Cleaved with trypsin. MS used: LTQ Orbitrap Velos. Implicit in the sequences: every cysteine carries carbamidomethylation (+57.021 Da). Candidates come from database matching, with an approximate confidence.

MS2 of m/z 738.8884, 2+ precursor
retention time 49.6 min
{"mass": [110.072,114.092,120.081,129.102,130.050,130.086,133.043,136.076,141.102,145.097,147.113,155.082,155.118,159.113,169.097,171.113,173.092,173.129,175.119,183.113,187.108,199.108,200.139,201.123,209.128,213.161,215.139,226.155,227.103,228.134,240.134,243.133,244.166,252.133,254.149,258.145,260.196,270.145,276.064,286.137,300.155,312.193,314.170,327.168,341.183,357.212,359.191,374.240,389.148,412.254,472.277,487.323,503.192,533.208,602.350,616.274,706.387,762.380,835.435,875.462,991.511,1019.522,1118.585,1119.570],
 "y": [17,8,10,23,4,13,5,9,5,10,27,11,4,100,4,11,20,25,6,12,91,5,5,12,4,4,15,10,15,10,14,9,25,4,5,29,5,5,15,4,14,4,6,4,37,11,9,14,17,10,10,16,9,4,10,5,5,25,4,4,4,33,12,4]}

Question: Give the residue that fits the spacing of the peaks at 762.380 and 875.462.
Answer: Delta = 113.082; match: leucine or isoleucine (L/I) (residue mass 113.084).

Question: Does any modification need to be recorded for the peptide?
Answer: No modifications to list.

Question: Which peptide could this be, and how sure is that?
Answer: SVATVGSICDLNLK
Reliability: 99%
Runners-up: none found

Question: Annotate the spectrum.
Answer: 147.11 (y1); 260.20 (y2); 374.24 (y3); 487.32 (y4); 602.35 (y5); 762.38 (y6); 875.46 (y7); 1019.52 (y9); 1118.59 (y10); 187.11 (b2); 258.15 (b3); 359.19 (b4); 129.10 (y1-H2O); 130.09 (y1-NH3); 357.21 (y3-NH3); 169.10 (b2-H2O); 240.13 (b3-H2O); 341.18 (b4-H2O); 159.11 (a2); 145.10 (internal AT-CO); 155.08 (internal AT-H2O); 171.11 (internal VA); 173.09 (internal AT); 173.13 (internal TV-CO); 183.11 (internal TV-H2O); 200.14 (internal LN-CO); 201.12 (internal TV); 228.13 (internal LN); 276.06 (internal CD); 389.15 (internal ICD); 503.19 (internal CDLN); 133.04 (C(cam) immonium)

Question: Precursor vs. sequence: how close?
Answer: The expected m/z is 738.8900, making the error -2.1 ppm.

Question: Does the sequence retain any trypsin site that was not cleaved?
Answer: Missed sites: 0.

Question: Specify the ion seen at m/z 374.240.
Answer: For m/z 374.240, the assignment is y3: the last 3 residues (NLK), charge 1+.

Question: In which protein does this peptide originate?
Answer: Filamin-B (FLNB, O75369), residues 2107 to 2120.